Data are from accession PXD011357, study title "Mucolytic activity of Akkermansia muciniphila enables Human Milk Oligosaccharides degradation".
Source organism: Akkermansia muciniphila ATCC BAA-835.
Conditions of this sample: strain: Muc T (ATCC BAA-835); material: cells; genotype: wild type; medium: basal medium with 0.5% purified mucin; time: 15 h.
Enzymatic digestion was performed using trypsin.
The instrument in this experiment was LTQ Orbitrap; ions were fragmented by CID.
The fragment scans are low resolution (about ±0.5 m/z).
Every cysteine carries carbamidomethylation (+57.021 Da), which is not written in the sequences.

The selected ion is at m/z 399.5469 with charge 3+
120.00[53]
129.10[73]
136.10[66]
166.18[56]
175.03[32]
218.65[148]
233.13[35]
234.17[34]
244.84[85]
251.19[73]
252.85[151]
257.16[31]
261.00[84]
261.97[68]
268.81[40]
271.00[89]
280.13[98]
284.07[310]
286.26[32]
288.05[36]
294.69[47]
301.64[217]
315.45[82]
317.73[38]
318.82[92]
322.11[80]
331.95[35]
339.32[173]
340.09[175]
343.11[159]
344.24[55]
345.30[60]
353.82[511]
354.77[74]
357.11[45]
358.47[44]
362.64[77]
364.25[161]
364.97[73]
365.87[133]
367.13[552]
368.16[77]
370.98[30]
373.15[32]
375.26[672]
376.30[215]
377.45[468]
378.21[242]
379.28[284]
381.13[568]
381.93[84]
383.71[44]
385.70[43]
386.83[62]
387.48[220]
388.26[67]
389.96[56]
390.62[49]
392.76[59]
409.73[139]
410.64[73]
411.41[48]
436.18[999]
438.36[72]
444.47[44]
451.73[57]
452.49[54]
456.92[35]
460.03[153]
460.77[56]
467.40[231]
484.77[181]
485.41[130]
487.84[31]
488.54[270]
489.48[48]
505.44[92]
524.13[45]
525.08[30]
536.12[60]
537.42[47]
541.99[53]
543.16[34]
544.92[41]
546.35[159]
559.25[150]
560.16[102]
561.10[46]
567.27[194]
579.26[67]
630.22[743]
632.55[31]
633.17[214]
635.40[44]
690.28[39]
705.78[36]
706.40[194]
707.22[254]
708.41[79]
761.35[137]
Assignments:
mz,ion
175.03,y1 +R
322.11,y2 +F
379.28,y3 +G
436.18,y4 +G
218.65,y4++
567.27,y5 +M
284.07,y5++
365.87,y6++ +Y
467.40,b5
630.22,b6 +Y
761.35,b7 +M
381.13,b7++
409.73,b8++ +G
120.00,Imm-F
136.10,Imm-Y
Sequences that fit: {"KPGAIYMGGFR": "secure, 99%"}
Modifications: none
Formula: C55H85N15O13S
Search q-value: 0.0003
Source protein: Glycosyl hydrolase family 109 protein 1 (Amuc_0017, B2UL75)
Position in protein: 58-68
Observed mass: 1195.619 Da
Stretches of unproven order: K1-I5